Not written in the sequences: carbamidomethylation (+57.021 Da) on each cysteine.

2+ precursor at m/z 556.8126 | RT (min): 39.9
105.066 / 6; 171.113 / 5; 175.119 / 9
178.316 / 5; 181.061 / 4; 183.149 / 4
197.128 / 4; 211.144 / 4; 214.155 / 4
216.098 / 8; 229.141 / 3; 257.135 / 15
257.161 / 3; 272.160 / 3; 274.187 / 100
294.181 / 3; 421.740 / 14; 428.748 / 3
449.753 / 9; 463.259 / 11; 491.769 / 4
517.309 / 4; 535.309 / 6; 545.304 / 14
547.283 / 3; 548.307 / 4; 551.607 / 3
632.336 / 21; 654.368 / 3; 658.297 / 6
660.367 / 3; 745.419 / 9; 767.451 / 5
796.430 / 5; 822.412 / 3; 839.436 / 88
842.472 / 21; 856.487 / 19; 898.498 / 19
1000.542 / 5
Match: (carb)-GRPVLSADVR
Conf.: 85%
Competing matches: another sequence or form, probability 15%
Modified residues: carbamylation on the N-terminus
Chemical formula: C46H81N17O15
Calculated mass: 1111.6098 Da
Share of listed intensity explained: 56%
Bond coverage: 5 of 9
Precursor neutral mass: 1111.611 Da
Assignments:
y1 175.119
int PV 197.128
a2 229.141
b2 257.135
y2-NH3 257.161
int LSA 272.160
y2 274.187
y8 2+ 428.748
y5 547.283
y6 660.367
b8-NH3 822.412
b8 839.436
y8 856.487

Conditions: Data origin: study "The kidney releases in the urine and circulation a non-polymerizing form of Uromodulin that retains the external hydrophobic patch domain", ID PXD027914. Conditions of this sample: organism: Homo sapiens; method: Orbitrap Fusion Lumos, trypsin digest, EThcD. The digestion used trypsin. Fragmentation technique: HCD.